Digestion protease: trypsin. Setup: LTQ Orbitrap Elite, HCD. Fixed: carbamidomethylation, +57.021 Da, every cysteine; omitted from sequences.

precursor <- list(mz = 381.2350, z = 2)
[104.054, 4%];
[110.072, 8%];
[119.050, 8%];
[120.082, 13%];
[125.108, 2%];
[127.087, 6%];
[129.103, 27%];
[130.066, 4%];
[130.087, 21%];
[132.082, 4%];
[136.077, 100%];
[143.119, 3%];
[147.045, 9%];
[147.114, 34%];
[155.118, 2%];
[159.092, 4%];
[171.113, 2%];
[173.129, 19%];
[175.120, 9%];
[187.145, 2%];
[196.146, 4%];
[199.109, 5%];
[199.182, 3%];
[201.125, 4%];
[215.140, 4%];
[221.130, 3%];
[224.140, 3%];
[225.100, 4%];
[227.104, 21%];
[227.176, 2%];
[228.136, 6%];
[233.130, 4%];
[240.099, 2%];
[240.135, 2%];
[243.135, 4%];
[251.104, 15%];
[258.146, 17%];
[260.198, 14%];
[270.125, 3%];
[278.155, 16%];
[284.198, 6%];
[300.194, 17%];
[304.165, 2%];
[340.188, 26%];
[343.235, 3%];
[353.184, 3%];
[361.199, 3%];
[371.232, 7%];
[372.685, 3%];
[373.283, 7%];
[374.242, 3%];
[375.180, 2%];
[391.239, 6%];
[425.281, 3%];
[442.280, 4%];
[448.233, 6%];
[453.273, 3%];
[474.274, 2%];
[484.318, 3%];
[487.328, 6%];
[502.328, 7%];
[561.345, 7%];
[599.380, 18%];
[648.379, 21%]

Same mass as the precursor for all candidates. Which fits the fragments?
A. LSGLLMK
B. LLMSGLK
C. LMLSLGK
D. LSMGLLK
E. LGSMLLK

A; LSGLLMK.

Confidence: 99%
Assigned peaks:
- y(1), 147.114
- y(1)-H2O, 129.103
- y(6), 648.379
- y(1)-NH3, 130.087
- a(2), 173.129
- b(3), 258.146
- y(2), 278.155
- b(4), 371.232
- y(5), 561.345
- int. GLL, 284.198
- y(3), 391.239
- b(2), 201.125
- immonium M, 104.054
- a(4), 343.235
- b(5), 484.318
- b(3)-H2O, 240.135